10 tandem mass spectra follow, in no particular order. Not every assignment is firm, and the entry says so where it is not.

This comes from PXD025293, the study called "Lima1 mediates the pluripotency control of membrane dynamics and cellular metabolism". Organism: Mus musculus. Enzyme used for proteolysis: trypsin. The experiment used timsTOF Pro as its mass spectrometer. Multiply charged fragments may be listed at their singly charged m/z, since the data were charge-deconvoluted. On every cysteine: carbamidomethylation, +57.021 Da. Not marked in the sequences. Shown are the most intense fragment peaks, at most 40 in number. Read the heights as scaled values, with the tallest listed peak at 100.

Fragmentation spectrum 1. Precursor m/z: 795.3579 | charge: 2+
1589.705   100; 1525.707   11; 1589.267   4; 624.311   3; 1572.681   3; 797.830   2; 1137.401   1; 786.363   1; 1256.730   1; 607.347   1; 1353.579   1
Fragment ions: 1353.579 = y10+; 786.363 = precursor-H2O++; 1589.705 = precursor+
Peptide call: HVCTM[Oxidation]ETYITYR
How sure: low, 60%
Other contenders: something unlisted (low, 40%)

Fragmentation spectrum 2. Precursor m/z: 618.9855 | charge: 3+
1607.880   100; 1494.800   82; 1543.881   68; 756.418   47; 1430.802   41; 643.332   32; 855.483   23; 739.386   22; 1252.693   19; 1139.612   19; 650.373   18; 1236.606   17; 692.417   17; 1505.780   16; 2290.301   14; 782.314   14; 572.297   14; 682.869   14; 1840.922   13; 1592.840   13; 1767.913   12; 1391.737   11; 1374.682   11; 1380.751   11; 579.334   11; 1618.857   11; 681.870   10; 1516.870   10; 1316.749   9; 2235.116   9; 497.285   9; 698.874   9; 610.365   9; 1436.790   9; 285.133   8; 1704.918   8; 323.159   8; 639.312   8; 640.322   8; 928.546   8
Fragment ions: 572.297 = y4+; 643.332 = y5+; 756.418 = y6+; 855.483 = y7+; 1139.612 = y9+; 1252.693 = y10+; 1380.751 = y11+; 1494.800 = y12+; 1607.880 = y13+; 1767.913 = y14+; 698.874 = b12++; 579.334 = y5-CH4SO+; 692.417 = y6-CH4SO+; 739.386 = y6-NH3+; 928.546 = y8-CH4SO+; 1316.749 = y11-CH4SO+; 1430.802 = y12-CH4SO+; 1543.881 = y13-CH4SO+; 285.133 = int(FH); 497.285 = int(LFHV)
Peptide call: SCLNQLFHVLALHM[Oxidation]R
How sure: very high, 99%
Other contenders: none close
Calculated mass: 1853.9393 Da
Mass error: -2.5 ppm

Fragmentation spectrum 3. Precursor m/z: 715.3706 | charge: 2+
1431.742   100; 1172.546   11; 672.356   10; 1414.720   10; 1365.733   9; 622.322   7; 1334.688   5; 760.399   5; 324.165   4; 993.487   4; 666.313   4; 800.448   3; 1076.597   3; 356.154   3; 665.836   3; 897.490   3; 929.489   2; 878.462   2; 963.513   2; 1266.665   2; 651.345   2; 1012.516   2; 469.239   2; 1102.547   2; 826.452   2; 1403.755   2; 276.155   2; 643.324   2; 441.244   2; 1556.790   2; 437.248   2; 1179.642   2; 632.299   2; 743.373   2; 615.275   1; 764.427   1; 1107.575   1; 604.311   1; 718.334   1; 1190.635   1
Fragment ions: 666.313 = y6+; 878.462 = y8+; 993.487 = y9+; 622.322 = y11++; 665.836 = y12++; 324.165 = b3+; 437.248 = b4+; 651.345 = b6+; 764.427 = b7+; 929.489 = y9-CH4SO+; 1266.665 = y12-CH4SO+
Peptide call: VSHIDVITAEM[Oxidation]AK
How sure: high, 90%
Other contenders: none close
Calculated mass: 1428.7283 Da
Mass error: -1.1 ppm

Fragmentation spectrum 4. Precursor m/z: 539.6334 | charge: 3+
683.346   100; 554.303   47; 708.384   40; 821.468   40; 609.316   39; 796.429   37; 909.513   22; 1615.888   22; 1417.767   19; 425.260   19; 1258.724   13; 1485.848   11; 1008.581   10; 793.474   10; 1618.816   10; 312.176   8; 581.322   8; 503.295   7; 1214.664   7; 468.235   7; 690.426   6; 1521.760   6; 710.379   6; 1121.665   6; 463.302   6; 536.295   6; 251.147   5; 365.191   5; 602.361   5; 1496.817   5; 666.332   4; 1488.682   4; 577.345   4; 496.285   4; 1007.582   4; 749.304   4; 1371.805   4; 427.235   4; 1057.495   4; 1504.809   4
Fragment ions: 312.176 = y2+; 425.260 = y3+; 554.303 = y4+; 683.346 = y5+; 796.429 = y6+; 909.513 = y7+; 1008.581 = y8+; 1121.665 = y9+; 1258.724 = y10+; 1371.805 = y11+; 1485.848 = y12+; 609.316 = b5+; 708.384 = b6+; 821.468 = b7+; 536.295 = y4-H2O+; 496.285 = y8-NH3++; 581.322 = a5+; 793.474 = a7+; 365.191 = int(NLH); 463.302 = int(LHLV)
Peptide call: MNLHLVLIEELHR
How sure: very high, 99%
Other contenders: none close
Calculated mass: 1615.8868 Da
Mass error: -5.2 ppm

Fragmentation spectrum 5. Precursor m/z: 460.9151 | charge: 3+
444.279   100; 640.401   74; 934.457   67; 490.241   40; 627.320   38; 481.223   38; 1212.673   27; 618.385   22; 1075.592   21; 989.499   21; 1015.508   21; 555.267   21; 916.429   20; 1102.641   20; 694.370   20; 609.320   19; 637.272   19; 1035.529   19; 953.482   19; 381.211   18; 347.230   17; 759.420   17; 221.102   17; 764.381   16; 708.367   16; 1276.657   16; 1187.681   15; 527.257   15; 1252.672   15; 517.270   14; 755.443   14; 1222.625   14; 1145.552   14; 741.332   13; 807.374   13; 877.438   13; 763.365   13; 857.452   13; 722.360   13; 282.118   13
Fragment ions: 347.230 = y3+; 444.279 = y4+; 640.401 = y6+; 741.332 = b6+; 1035.529 = y9-NH3+; 1276.657 = y11-NH3+; 381.211 = int(PVPS); 481.223 = int(HM[Oxidation]PV)
Peptide call: SQLQHM[Oxidation]PVPSIK
How sure: high, 90%
Other contenders: none close
Calculated mass: 1379.7231 Da
Mass error: +0.3 ppm

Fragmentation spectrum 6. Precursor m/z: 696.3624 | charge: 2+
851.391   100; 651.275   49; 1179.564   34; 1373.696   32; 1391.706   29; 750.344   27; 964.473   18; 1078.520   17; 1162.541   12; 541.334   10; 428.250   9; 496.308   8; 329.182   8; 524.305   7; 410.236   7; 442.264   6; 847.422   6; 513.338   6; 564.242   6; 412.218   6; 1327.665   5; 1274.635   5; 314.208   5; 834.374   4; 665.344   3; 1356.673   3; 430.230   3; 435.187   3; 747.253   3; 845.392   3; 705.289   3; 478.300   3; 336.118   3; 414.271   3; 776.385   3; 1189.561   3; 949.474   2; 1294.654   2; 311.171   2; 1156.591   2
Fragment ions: 564.242 = y4+; 651.275 = y5+; 750.344 = y6+; 851.391 = y7+; 964.473 = y8+; 1078.520 = y9+; 1179.564 = y10+; 314.208 = b3+; 428.250 = b4+; 541.334 = b5+; 1162.541 = y10-NH3+; 1274.635 = y11-H2O+; 410.236 = b4-H2O+; 524.305 = b5-NH3+; 513.338 = a5+; 311.171 = int(LTN-H2O); 329.182 = int(LTN); 430.230 = int(TNIT); 442.264 = int(LTNI)
Peptide call: VLTNITVSCQEK
How sure: very high, 99%
Other contenders: none close
Calculated mass: 1390.7126 Da
Mass error: -1.7 ppm

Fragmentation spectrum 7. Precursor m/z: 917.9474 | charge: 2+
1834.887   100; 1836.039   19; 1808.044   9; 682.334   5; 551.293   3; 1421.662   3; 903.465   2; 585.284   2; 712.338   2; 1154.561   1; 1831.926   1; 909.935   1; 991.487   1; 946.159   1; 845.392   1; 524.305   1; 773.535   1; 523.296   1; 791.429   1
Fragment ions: 903.465 = y8+; 1421.662 = y12+; 551.293 = b5+; 682.334 = b6+; 845.392 = b7+; 523.296 = a5+; 1834.887 = precursor+
Peptide call: VSNLHMYSAVCADVIR
How sure: high, 90%
Other contenders: none close
Calculated mass: 1833.8866 Da
Mass error: -3.4 ppm

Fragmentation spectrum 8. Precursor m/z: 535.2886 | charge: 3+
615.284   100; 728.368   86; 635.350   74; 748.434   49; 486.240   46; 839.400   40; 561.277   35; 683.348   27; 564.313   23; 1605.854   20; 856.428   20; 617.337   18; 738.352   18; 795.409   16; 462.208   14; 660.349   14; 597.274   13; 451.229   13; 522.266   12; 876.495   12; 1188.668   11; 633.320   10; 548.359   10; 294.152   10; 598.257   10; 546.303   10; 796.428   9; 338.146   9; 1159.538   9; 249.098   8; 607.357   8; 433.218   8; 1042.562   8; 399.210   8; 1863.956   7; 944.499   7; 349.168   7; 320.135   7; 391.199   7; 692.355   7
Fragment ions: 399.210 = y3+; 486.240 = y4+; 615.284 = y5+; 728.368 = y6+; 856.428 = y7+; 338.146 = b3+; 451.229 = b4+; 564.313 = b5+; 635.350 = b6+; 748.434 = b7+; 876.495 = b8+; 597.274 = y5-H2O+; 598.257 = y5-NH3+; 839.400 = y7-NH3+; 320.135 = b3-H2O+; 433.218 = b4-H2O+; 546.303 = b5-H2O+; 617.337 = b6-H2O+; 607.357 = a6+
Peptide call: EAHLLALQIESHSR
How sure: very high, 99%
Other contenders: none close
Calculated mass: 1602.8478 Da
Mass error: -2.4 ppm

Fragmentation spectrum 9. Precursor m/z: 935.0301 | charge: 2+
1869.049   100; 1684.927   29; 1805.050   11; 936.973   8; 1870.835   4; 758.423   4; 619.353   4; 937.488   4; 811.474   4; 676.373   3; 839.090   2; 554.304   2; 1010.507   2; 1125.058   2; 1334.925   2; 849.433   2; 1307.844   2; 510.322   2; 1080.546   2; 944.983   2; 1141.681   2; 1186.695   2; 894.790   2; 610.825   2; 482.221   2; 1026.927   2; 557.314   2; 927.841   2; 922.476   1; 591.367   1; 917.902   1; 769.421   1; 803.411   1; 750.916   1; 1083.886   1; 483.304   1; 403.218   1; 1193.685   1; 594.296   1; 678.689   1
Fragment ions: 510.322 = y4+; 1193.685 = y10+; 750.916 = y13++; 1684.927 = y15+; 619.353 = b6+; 676.373 = b7+; 1186.695 = y11-CH4SO+; 1869.049 = precursor+
Peptide call: AIPSLHGPLM[Oxidation]VLNHVVR
How sure: high, 90%
Other contenders: none close
Calculated mass: 1868.0455 Da
Mass error: +0.1 ppm

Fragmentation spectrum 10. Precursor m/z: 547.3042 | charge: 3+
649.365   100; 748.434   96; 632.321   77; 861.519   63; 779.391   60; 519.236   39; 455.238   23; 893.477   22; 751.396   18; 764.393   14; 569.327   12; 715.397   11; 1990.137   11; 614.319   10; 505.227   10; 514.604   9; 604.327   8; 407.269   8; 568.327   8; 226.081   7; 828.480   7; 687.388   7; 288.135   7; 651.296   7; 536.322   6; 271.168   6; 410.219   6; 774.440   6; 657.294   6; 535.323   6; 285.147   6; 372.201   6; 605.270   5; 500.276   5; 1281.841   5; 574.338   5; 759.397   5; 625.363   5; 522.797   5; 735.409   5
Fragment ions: 407.269 = y3+; 535.323 = y4+; 649.365 = y5+; 748.434 = y6+; 861.519 = y7+; 372.201 = b3+; 519.236 = b4+; 632.321 = b5+; 779.391 = b6+; 455.238 = b4-CH4SO+; 568.327 = b5-CH4SO+; 828.480 = b7-CH4SO+; 604.327 = a5+; 751.396 = a6+
Peptide call: KWGM[Oxidation]LFLVNQLFK
How sure: very high, 99%
Other contenders: none close
Calculated mass: 1638.8956 Da
Mass error: -2.9 ppm